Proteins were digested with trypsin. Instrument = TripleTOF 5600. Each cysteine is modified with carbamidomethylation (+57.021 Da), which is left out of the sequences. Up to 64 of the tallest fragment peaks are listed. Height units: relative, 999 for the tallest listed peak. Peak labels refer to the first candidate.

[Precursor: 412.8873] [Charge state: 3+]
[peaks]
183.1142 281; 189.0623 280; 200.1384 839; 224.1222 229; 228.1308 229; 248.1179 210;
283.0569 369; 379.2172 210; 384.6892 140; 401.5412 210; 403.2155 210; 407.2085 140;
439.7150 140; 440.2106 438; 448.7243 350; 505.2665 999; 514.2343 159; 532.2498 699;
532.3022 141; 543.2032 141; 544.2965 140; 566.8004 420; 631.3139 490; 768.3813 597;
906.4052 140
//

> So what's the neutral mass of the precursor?
Subtract 1.00728 from the m/z and multiply the result by 3: 1235.640 Da.

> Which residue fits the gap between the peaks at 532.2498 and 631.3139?
With a residue mass of 99.0684, valine (V) matches the gap of 99.0641.

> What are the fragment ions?
- a2, 200.1384
- b2, 228.1308
- y6^2, 384.6892
- prec-17^3, 407.2085
- y7-18^2, 439.7150
- y7-17^2, 440.2106
- y7^2, 448.7243
- y8^2, 505.2665
- y4-18, 514.2343
- y4, 532.2498
- y5, 631.3139
- y6, 768.3813

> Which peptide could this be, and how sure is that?
NIIQHVENNR
Assignment confidence: 99%

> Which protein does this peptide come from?
Dihydroneopterin triphosphate 2'-epimerase (folX, P0AC21), residues 63 to 72.